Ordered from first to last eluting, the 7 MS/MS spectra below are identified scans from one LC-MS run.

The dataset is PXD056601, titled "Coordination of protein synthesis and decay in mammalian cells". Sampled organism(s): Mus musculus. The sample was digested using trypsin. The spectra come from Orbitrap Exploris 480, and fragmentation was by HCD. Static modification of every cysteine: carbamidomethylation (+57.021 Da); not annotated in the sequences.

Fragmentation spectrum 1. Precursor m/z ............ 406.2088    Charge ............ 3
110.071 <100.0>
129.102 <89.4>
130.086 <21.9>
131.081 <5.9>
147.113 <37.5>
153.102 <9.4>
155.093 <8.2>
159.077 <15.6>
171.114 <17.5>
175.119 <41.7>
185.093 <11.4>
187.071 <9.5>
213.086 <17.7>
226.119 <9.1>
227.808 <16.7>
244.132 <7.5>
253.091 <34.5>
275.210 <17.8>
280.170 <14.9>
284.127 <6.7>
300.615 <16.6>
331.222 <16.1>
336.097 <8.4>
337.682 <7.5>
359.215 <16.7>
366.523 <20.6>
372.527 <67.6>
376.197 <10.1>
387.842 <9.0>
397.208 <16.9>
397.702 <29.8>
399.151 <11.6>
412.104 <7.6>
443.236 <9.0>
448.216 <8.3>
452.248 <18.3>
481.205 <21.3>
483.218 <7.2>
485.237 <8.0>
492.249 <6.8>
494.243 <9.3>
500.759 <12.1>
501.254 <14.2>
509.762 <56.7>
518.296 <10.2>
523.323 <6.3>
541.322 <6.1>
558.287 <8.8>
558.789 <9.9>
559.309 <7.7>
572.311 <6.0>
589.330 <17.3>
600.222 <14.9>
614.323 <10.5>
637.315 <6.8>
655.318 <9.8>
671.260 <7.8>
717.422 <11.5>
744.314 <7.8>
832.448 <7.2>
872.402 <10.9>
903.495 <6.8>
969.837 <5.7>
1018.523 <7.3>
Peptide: TPDADKANEKK
Match probability: 99%
Modifications: none | Calculated monoisotopic mass: 1215.6095 Da | Precursor mass error: -4.1 ppm
Assignments:
110.071 <100.0> [none]
129.102 <89.4> [y1-H2O]
130.086 <21.9> [y1-NH3]
131.081 <5.9> [none]
147.113 <37.5> [y1]
153.102 <9.4> [none]
155.093 <8.2> [none]
159.077 <15.6> [none]
171.114 <17.5> [a2]
175.119 <41.7> [none]
185.093 <11.4> [none]
187.071 <9.5> [none]
213.086 <17.7> [none]
226.119 <9.1> [none]
227.808 <16.7> [none]
244.132 <7.5> [none]
253.091 <34.5> [none]
275.210 <17.8> [y2]
280.170 <14.9> [none]
284.127 <6.7> [none]
300.615 <16.6> [none]
331.222 <16.1> [none]
336.097 <8.4> [none]
337.682 <7.5> [none]
359.215 <16.7> [y6++]
366.523 <20.6> [none]
372.527 <67.6> [y10+++]
376.197 <10.1> [none]
387.842 <9.0> [none]
397.208 <16.9> [none]
397.702 <29.8> [none]
399.151 <11.6> [int PDAD]
412.104 <7.6> [none]
443.236 <9.0> [y8-H2O++]
448.216 <8.3> [none]
452.248 <18.3> [y8++]
481.205 <21.3> [none]
483.218 <7.2> [none]
485.237 <8.0> [none]
492.249 <6.8> [none]
494.243 <9.3> [none]
500.759 <12.1> [y9-H2O++]
501.254 <14.2> [y9-NH3++]
509.762 <56.7> [y9++]
518.296 <10.2> [y4]
523.323 <6.3> [none]
541.322 <6.1> [none]
558.287 <8.8> [y10++]
558.789 <9.9> [y10++ 13C]
559.309 <7.7> [none]
572.311 <6.0> [y5-NH3]
589.330 <17.3> [y5]
600.222 <14.9> [none]
614.323 <10.5> [none]
637.315 <6.8> [none]
655.318 <9.8> [none]
671.260 <7.8> [none]
717.422 <11.5> [y6]
744.314 <7.8> [none]
832.448 <7.2> [y7]
872.402 <10.9> [none]
903.495 <6.8> [y8]
969.837 <5.7> [none]
1018.523 <7.3> [y9]

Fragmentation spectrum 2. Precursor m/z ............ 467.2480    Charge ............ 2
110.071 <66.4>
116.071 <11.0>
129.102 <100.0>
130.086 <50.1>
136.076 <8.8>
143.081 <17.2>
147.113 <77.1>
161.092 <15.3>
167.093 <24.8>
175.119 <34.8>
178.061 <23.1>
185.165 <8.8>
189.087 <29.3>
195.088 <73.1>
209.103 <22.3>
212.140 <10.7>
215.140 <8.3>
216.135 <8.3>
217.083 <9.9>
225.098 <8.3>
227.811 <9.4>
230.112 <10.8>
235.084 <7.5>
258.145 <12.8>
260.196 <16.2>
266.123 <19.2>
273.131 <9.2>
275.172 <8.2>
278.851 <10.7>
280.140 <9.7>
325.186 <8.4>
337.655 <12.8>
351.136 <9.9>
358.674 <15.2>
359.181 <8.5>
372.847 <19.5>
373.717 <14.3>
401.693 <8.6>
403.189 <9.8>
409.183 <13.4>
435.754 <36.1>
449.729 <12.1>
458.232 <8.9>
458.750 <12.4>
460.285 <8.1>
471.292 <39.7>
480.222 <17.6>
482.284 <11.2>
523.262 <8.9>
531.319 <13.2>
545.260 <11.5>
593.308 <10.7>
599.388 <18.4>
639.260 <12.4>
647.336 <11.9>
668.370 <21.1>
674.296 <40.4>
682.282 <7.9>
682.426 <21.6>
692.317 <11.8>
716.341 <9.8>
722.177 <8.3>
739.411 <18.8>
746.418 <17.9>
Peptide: GHAHAAEIK
Match probability: 99%
Modifications: none | Calculated monoisotopic mass: 932.4828 Da | Precursor mass error: -1.5 ppm
Assignments:
110.071 <66.4> [imm(H)]
116.071 <11.0> [none]
129.102 <100.0> [y1-H2O]
130.086 <50.1> [y1-NH3]
136.076 <8.8> [none]
143.081 <17.2> [none]
147.113 <77.1> [y1]
161.092 <15.3> [none]
167.093 <24.8> [a2]
175.119 <34.8> [none]
178.061 <23.1> [none]
185.165 <8.8> [none]
189.087 <29.3> [none]
195.088 <73.1> [b2]
209.103 <22.3> [none]
212.140 <10.7> [none]
215.140 <8.3> [none]
216.135 <8.3> [none]
217.083 <9.9> [none]
225.098 <8.3> [none]
227.811 <9.4> [none]
230.112 <10.8> [none]
235.084 <7.5> [none]
258.145 <12.8> [none]
260.196 <16.2> [y2]
266.123 <19.2> [b3]
273.131 <9.2> [b6++]
275.172 <8.2> [none]
278.851 <10.7> [none]
280.140 <9.7> [int AHA]
325.186 <8.4> [none]
337.655 <12.8> [b7++]
351.136 <9.9> [none]
358.674 <15.2> [none]
359.181 <8.5> [none]
372.847 <19.5> [none]
373.717 <14.3> [none]
401.693 <8.6> [none]
403.189 <9.8> [b4]
409.183 <13.4> [int HAAE]
435.754 <36.1> [none]
449.729 <12.1> [none]
458.232 <8.9> [none]
458.750 <12.4> [none]
460.285 <8.1> [y4]
471.292 <39.7> [none]
480.222 <17.6> [none]
482.284 <11.2> [none]
523.262 <8.9> [none]
531.319 <13.2> [y5]
545.260 <11.5> [b6]
593.308 <10.7> [none]
599.388 <18.4> [none]
639.260 <12.4> [none]
647.336 <11.9> [none]
668.370 <21.1> [y6]
674.296 <40.4> [b7]
682.282 <7.9> [none]
682.426 <21.6> [none]
692.317 <11.8> [none]
716.341 <9.8> [none]
722.177 <8.3> [none]
739.411 <18.8> [y7]
746.418 <17.9> [none]

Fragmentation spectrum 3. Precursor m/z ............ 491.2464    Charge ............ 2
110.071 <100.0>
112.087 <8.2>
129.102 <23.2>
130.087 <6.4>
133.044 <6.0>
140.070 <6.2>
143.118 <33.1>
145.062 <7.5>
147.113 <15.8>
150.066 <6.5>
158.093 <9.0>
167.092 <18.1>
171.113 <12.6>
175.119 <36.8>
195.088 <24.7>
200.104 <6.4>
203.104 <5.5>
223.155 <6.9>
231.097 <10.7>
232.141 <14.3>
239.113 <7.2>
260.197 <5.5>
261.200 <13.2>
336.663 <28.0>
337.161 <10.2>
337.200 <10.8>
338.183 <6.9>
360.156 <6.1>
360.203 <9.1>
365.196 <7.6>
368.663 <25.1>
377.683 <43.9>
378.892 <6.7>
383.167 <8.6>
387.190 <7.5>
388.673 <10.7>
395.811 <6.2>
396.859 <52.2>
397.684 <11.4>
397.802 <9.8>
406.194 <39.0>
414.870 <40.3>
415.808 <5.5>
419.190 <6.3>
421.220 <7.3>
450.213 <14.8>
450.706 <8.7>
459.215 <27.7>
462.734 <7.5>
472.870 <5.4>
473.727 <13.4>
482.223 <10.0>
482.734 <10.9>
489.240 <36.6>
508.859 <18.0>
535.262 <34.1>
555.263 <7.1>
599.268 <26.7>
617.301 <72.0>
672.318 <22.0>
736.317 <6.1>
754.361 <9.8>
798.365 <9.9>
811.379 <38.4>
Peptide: GLGHQEQGR
Match probability: 99%
Modifications: none | Calculated monoisotopic mass: 980.4788 Da | Precursor mass error: -0.6 ppm
Assignments:
110.071 <100.0> [imm(H)]
112.087 <8.2> [imm(R-NH3)]
129.102 <23.2> [none]
130.087 <6.4> [none]
133.044 <6.0> [none]
140.070 <6.2> [none]
143.118 <33.1> [a2]
145.062 <7.5> [none]
147.113 <15.8> [none]
150.066 <6.5> [none]
158.093 <9.0> [y1-NH3]
167.092 <18.1> [int GH-CO]
171.113 <12.6> [b2]
175.119 <36.8> [y1]
195.088 <24.7> [int GH]
200.104 <6.4> [none]
203.104 <5.5> [none]
223.155 <6.9> [none]
231.097 <10.7> [none]
232.141 <14.3> [y2]
239.113 <7.2> [none]
260.197 <5.5> [none]
261.200 <13.2> [none]
336.663 <28.0> [none]
337.161 <10.2> [none]
337.200 <10.8> [a4]
338.183 <6.9> [none]
360.156 <6.1> [none]
360.203 <9.1> [y3]
365.196 <7.6> [b4]
368.663 <25.1> [none]
377.683 <43.9> [y6++]
378.892 <6.7> [none]
383.167 <8.6> [none]
387.190 <7.5> [none]
388.673 <10.7> [none]
395.811 <6.2> [none]
396.859 <52.2> [none]
397.684 <11.4> [y7-NH3++]
397.802 <9.8> [none]
406.194 <39.0> [y7++]
414.870 <40.3> [none]
415.808 <5.5> [none]
419.190 <6.3> [none]
421.220 <7.3> [none]
450.213 <14.8> [none]
450.706 <8.7> [none]
459.215 <27.7> [none]
462.734 <7.5> [y8++]
472.870 <5.4> [none]
473.727 <13.4> [none]
482.223 <10.0> [none]
482.734 <10.9> [parent-NH3++]
489.240 <36.6> [y4]
508.859 <18.0> [none]
535.262 <34.1> [none]
555.263 <7.1> [none]
599.268 <26.7> [none]
617.301 <72.0> [y5]
672.318 <22.0> [none]
736.317 <6.1> [none]
754.361 <9.8> [y6]
798.365 <9.9> [none]
811.379 <38.4> [y7]

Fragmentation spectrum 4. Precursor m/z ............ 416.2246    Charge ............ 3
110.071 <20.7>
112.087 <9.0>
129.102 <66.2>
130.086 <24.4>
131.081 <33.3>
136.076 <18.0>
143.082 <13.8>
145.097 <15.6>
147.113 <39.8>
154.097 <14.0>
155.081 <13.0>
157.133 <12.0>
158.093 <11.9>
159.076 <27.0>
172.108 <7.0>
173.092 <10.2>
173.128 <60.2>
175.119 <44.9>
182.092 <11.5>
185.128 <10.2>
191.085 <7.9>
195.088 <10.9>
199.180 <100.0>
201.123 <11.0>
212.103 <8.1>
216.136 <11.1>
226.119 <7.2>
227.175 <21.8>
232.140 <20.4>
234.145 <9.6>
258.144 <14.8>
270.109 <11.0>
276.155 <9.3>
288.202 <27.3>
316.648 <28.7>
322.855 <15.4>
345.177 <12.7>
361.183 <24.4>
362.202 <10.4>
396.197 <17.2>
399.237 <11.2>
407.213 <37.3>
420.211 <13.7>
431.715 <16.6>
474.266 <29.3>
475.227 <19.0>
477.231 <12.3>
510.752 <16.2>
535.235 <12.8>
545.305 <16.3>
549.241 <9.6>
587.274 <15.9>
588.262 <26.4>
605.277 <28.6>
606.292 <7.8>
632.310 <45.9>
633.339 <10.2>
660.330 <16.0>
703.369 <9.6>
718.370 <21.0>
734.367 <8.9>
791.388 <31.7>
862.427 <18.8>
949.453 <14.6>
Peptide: LLASAGSNKEEK
Match probability: 99%
Modifications: none | Calculated monoisotopic mass: 1245.6565 Da | Precursor mass error: -3.6 ppm
Assignments:
110.071 <20.7> [none]
112.087 <9.0> [none]
129.102 <66.2> [y1-H2O]
130.086 <24.4> [y1-NH3]
131.081 <33.3> [none]
136.076 <18.0> [none]
143.082 <13.8> [none]
145.097 <15.6> [none]
147.113 <39.8> [y1]
154.097 <14.0> [none]
155.081 <13.0> [none]
157.133 <12.0> [none]
158.093 <11.9> [none]
159.076 <27.0> [none]
172.108 <7.0> [none]
173.092 <10.2> [none]
173.128 <60.2> [none]
175.119 <44.9> [none]
182.092 <11.5> [none]
185.128 <10.2> [none]
191.085 <7.9> [none]
195.088 <10.9> [none]
199.180 <100.0> [a2]
201.123 <11.0> [none]
212.103 <8.1> [none]
216.136 <11.1> [none]
226.119 <7.2> [none]
227.175 <21.8> [b2]
232.140 <20.4> [none]
234.145 <9.6> [none]
258.144 <14.8> [y2-H2O]
270.109 <11.0> [none]
276.155 <9.3> [y2]
288.202 <27.3> [none]
316.648 <28.7> [none]
322.855 <15.4> [none]
345.177 <12.7> [none]
361.183 <24.4> [none]
362.202 <10.4> [none]
396.197 <17.2> [y7++]
399.237 <11.2> [none]
407.213 <37.3> [none]
420.211 <13.7> [none]
431.715 <16.6> [y8++]
474.266 <29.3> [none]
475.227 <19.0> [y9++]
477.231 <12.3> [none]
510.752 <16.2> [y10++]
535.235 <12.8> [none]
545.305 <16.3> [none]
549.241 <9.6> [none]
587.274 <15.9> [none]
588.262 <26.4> [none]
605.277 <28.6> [none]
606.292 <7.8> [none]
632.310 <45.9> [none]
633.339 <10.2> [none]
660.330 <16.0> [none]
703.369 <9.6> [none]
718.370 <21.0> [none]
734.367 <8.9> [y6]
791.388 <31.7> [y7]
862.427 <18.8> [y8]
949.453 <14.6> [y9]
Probably co-isolated: QASALEGR [z=2] - y1 175.119, y2 232.140, y3 361.183, y4 474.266, y5 545.305, y7 703.369

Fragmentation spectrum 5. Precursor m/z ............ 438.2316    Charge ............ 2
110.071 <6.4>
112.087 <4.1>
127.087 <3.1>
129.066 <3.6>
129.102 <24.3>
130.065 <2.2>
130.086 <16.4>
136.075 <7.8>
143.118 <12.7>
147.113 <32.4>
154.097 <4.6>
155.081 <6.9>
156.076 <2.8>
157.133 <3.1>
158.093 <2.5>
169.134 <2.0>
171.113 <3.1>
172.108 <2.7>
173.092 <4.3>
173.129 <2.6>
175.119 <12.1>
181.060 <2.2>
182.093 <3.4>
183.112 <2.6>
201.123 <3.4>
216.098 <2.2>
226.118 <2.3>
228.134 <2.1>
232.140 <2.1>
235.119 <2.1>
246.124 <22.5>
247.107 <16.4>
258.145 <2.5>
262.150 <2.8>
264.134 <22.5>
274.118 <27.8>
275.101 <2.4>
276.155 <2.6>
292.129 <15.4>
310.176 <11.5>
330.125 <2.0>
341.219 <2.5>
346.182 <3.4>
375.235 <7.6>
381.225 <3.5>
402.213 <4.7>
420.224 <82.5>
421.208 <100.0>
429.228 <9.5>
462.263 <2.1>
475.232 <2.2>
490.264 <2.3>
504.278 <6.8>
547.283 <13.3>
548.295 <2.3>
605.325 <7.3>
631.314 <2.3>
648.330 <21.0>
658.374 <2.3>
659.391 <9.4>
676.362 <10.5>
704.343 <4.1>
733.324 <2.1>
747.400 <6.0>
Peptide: QAATELSR
Match probability: 90%
Modifications: none | Calculated monoisotopic mass: 874.4508 Da | Precursor mass error: -2.5 ppm
Assignments:
110.071 <6.4> [none]
112.087 <4.1> [imm(R-NH3)]
127.087 <3.1> [none]
129.066 <3.6> [none]
129.102 <24.3> [none]
130.065 <2.2> [none]
130.086 <16.4> [none]
136.075 <7.8> [none]
143.118 <12.7> [none]
147.113 <32.4> [none]
154.097 <4.6> [none]
155.081 <6.9> [none]
156.076 <2.8> [none]
157.133 <3.1> [none]
158.093 <2.5> [y1-NH3]
169.134 <2.0> [none]
171.113 <3.1> [none]
172.108 <2.7> [a2]
173.092 <4.3> [none]
173.129 <2.6> [none]
175.119 <12.1> [y1]
181.060 <2.2> [none]
182.093 <3.4> [b2-H2O]
183.112 <2.6> [none]
201.123 <3.4> [none]
216.098 <2.2> [none]
226.118 <2.3> [none]
228.134 <2.1> [none]
232.140 <2.1> [none]
235.119 <2.1> [none]
246.124 <22.5> [none]
247.107 <16.4> [none]
258.145 <2.5> [none]
262.150 <2.8> [y2]
264.134 <22.5> [none]
274.118 <27.8> [none]
275.101 <2.4> [none]
276.155 <2.6> [none]
292.129 <15.4> [none]
310.176 <11.5> [none]
330.125 <2.0> [none]
341.219 <2.5> [none]
346.182 <3.4> [none]
375.235 <7.6> [y3]
381.225 <3.5> [none]
402.213 <4.7> [none]
420.224 <82.5> [none]
421.208 <100.0> [none]
429.228 <9.5> [parent-H2O++]
462.263 <2.1> [none]
475.232 <2.2> [none]
490.264 <2.3> [none]
504.278 <6.8> [y4]
547.283 <13.3> [none]
548.295 <2.3> [none]
605.325 <7.3> [y5]
631.314 <2.3> [none]
648.330 <21.0> [none]
658.374 <2.3> [none]
659.391 <9.4> [none]
676.362 <10.5> [y6]
704.343 <4.1> [none]
733.324 <2.1> [none]
747.400 <6.0> [y7]

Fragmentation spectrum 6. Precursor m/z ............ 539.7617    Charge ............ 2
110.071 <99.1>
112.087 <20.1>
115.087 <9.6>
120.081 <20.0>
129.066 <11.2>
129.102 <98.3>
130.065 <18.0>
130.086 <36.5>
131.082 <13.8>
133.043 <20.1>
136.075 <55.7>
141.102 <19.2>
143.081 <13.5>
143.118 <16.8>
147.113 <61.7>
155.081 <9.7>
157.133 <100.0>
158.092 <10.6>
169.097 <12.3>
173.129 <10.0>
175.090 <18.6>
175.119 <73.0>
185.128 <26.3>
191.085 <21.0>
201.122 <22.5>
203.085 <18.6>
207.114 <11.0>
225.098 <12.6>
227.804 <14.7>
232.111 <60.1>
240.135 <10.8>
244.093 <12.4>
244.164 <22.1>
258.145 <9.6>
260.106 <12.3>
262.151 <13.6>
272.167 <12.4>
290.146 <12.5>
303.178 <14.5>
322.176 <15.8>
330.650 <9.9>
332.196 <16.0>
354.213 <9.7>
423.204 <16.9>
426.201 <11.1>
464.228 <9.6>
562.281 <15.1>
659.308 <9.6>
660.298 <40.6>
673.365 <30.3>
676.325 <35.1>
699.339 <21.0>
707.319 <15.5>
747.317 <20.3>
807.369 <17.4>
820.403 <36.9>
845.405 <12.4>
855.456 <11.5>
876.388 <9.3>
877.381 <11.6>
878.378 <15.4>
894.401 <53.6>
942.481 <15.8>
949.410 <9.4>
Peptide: ALSMNTENAK
Match probability: 99%
Modifications: none | Calculated monoisotopic mass: 1077.5125 Da | Precursor mass error: -3.3 ppm
Assignments:
110.071 <99.1> [none]
112.087 <20.1> [none]
115.087 <9.6> [none]
120.081 <20.0> [none]
129.066 <11.2> [none]
129.102 <98.3> [y1-H2O]
130.065 <18.0> [none]
130.086 <36.5> [y1-NH3]
131.082 <13.8> [none]
133.043 <20.1> [none]
136.075 <55.7> [none]
141.102 <19.2> [none]
143.081 <13.5> [none]
143.118 <16.8> [none]
147.113 <61.7> [y1]
155.081 <9.7> [none]
157.133 <100.0> [a2]
158.092 <10.6> [none]
169.097 <12.3> [none]
173.129 <10.0> [none]
175.090 <18.6> [none]
175.119 <73.0> [none]
185.128 <26.3> [b2]
191.085 <21.0> [none]
201.122 <22.5> [y2-NH3]
203.085 <18.6> [none]
207.114 <11.0> [none]
225.098 <12.6> [none]
227.804 <14.7> [none]
232.111 <60.1> [none]
240.135 <10.8> [none]
244.093 <12.4> [none]
244.164 <22.1> [a3]
258.145 <9.6> [none]
260.106 <12.3> [none]
262.151 <13.6> [none]
272.167 <12.4> [none]
290.146 <12.5> [none]
303.178 <14.5> [none]
322.176 <15.8> [none]
330.650 <9.9> [none]
332.196 <16.0> [y3]
354.213 <9.7> [none]
423.204 <16.9> [none]
426.201 <11.1> [none]
464.228 <9.6> [none]
562.281 <15.1> [y5]
659.308 <9.6> [y6-NH3]
660.298 <40.6> [none]
673.365 <30.3> [none]
676.325 <35.1> [y6]
699.339 <21.0> [none]
707.319 <15.5> [none]
747.317 <20.3> [none]
807.369 <17.4> [y7]
820.403 <36.9> [none]
845.405 <12.4> [none]
855.456 <11.5> [none]
876.388 <9.3> [y8-H2O]
877.381 <11.6> [y8-NH3]
878.378 <15.4> [none]
894.401 <53.6> [y8]
942.481 <15.8> [none]
949.410 <9.4> [none]

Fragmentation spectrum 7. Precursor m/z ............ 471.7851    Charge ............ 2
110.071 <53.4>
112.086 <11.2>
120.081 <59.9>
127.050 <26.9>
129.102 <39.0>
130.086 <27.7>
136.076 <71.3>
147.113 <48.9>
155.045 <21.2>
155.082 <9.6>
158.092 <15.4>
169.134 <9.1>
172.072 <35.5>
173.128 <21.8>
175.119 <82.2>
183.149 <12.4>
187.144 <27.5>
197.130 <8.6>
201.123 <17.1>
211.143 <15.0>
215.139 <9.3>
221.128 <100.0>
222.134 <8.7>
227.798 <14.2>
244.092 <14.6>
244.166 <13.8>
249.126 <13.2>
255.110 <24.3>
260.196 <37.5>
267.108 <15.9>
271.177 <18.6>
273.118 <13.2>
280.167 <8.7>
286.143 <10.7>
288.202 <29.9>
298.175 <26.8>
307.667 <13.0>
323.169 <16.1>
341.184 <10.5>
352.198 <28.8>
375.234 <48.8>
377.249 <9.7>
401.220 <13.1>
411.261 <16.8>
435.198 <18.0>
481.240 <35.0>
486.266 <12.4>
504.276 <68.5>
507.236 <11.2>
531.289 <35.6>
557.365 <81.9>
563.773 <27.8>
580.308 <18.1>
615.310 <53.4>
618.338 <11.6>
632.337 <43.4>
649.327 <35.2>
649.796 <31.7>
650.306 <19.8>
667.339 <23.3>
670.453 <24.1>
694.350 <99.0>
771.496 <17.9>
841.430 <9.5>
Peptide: GNTISPIIK
Match probability: 99%
Modifications: none | Calculated monoisotopic mass: 941.5546 Da | Precursor mass error: +1.1 ppm
Assignments:
110.071 <53.4> [none]
112.086 <11.2> [none]
120.081 <59.9> [none]
127.050 <26.9> [none]
129.102 <39.0> [y1-H2O]
130.086 <27.7> [y1-NH3]
136.076 <71.3> [none]
147.113 <48.9> [y1]
155.045 <21.2> [b2-NH3]
155.082 <9.6> [none]
158.092 <15.4> [none]
169.134 <9.1> [none]
172.072 <35.5> [b2]
173.128 <21.8> [none]
175.119 <82.2> [none]
183.149 <12.4> [none]
187.144 <27.5> [none]
197.130 <8.6> [none]
201.123 <17.1> [none]
211.143 <15.0> [none]
215.139 <9.3> [none]
221.128 <100.0> [none]
222.134 <8.7> [none]
227.798 <14.2> [none]
244.092 <14.6> [none]
244.166 <13.8> [none]
249.126 <13.2> [none]
255.110 <24.3> [b3-H2O]
260.196 <37.5> [y2]
267.108 <15.9> [none]
271.177 <18.6> [none]
273.118 <13.2> [b3]
280.167 <8.7> [none]
286.143 <10.7> [none]
288.202 <29.9> [none]
298.175 <26.8> [none]
307.667 <13.0> [none]
323.169 <16.1> [none]
341.184 <10.5> [none]
352.198 <28.8> [none]
375.234 <48.8> [none]
377.249 <9.7> [y7-H2O++]
401.220 <13.1> [none]
411.261 <16.8> [none]
435.198 <18.0> [none]
481.240 <35.0> [none]
486.266 <12.4> [none]
504.276 <68.5> [none]
507.236 <11.2> [none]
531.289 <35.6> [none]
557.365 <81.9> [y5]
563.773 <27.8> [none]
580.308 <18.1> [none]
615.310 <53.4> [none]
618.338 <11.6> [none]
632.337 <43.4> [none]
649.327 <35.2> [none]
649.796 <31.7> [none]
650.306 <19.8> [none]
667.339 <23.3> [none]
670.453 <24.1> [y6]
694.350 <99.0> [none]
771.496 <17.9> [y7]
841.430 <9.5> [none]
Probably co-isolated: TLHEVSLQESIR [z=3] - y1 175.119, b2 215.139, y2 288.202, b3 352.198, y3 375.234, b4 481.240, y4 504.276, b5 580.308, y5 632.337, b6 667.339